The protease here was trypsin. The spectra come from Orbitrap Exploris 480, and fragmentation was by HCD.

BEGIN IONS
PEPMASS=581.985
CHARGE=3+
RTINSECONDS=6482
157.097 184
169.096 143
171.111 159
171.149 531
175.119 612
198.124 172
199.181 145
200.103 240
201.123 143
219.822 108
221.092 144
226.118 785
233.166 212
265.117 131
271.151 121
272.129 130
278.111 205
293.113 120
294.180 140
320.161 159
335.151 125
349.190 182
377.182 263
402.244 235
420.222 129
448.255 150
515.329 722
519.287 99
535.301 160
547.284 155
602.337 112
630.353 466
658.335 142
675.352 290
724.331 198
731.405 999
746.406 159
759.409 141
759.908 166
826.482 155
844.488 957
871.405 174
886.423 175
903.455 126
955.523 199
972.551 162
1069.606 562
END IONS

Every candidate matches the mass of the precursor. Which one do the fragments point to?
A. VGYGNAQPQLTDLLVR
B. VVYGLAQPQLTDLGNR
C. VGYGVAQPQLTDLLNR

C = VGYGVAQPQLTDLLNR. Number of matched b and y ions: 4 for A, 4 for B and 14 for C.

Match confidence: 0.99
Fragment ions: 175.12 y_1 | 402.24 y_3 | 515.33 y_4 | 630.35 y_5 | 731.41 y_6 | 844.49 y_7 | 972.55 y_8 | 1069.61 y_9 | 535.30 y_9++ | 157.10 b_2 | 320.16 b_3 | 377.18 b_4 | 547.28 b_6 | 675.35 b_7 | 271.15 y_2-H2O | 826.48 y_7-H2O | 955.52 y_8-NH3 | 349.19 a_4 | 171.11 int. VA | 198.12 int. QP-CO | 200.10 int. AQ | 221.09 int. GY | 226.12 int. QP | 278.11 int. GYG